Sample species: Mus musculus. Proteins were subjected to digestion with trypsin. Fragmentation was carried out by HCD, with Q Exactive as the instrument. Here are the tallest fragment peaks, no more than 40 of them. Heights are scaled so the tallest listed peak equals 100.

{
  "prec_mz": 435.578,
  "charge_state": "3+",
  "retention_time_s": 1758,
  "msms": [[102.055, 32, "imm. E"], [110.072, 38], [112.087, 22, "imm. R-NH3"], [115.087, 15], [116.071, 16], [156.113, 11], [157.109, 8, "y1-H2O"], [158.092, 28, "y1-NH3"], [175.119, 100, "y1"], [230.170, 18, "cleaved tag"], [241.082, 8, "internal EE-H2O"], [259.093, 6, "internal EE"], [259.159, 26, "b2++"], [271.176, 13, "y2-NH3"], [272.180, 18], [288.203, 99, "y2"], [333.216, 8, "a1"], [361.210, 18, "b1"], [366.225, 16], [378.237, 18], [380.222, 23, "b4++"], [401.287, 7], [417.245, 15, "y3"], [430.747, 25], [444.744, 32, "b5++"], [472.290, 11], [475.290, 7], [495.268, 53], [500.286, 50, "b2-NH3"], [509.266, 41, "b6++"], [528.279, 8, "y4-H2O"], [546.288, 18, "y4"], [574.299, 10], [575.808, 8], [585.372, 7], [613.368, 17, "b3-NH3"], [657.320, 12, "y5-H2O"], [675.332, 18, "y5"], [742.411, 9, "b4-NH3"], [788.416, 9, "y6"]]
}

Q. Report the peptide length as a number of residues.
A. 8 residues in total.

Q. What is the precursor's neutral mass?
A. Using (m/z − 1.00728) × 3, the mass is 1303.712 Da.

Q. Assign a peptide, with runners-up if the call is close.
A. (tmt)-MRIEEEIR
Confidence in the match: very strong